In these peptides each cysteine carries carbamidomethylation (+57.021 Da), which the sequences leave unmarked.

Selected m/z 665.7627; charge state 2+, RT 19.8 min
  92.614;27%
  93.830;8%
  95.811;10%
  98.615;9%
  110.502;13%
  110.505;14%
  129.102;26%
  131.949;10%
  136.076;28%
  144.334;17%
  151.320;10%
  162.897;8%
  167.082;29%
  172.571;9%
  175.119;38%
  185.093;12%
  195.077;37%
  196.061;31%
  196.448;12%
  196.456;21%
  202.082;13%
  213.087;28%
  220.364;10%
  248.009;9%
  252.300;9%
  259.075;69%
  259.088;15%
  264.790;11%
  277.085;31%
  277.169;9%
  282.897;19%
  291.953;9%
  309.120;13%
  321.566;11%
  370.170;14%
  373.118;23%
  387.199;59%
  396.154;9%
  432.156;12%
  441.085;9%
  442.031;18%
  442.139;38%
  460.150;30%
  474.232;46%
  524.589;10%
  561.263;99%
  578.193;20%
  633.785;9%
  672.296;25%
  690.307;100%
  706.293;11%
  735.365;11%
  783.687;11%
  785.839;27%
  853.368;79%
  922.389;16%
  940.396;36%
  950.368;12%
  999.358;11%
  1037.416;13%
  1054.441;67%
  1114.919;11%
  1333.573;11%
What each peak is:
690.307	y6
561.263	y5
853.368	y7
259.075	b2-H2O
1054.441	y9
387.199	y3
474.232	y4
175.119	y1
940.396	y8
277.085	b2
460.150	b4-H2O
167.082	int(SP-H2O)
136.076	immonium Y
213.087	b2-CH4SO
672.296	y6-H2O
373.118	b3-H2O
922.389	y8-H2O
370.170	y3-NH3
1037.416	y9-NH3
202.082	int(NS)
185.093	int(SP)
Assignment: EM[+15.9949]NSYESSPDR
Conf.: secure, 99%
Monoisotopic mass: 1329.5143 Da | Bonds covered: 8 of 10 | Observed mass: 1329.511 Da

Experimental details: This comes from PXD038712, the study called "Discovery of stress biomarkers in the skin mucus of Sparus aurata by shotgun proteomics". The sample originates from Sparus aurata. Sample details: material: skin mucus; treatment: hypoxia. Enzyme used for proteolysis: trypsin. Acquisition was done on Q Exactive.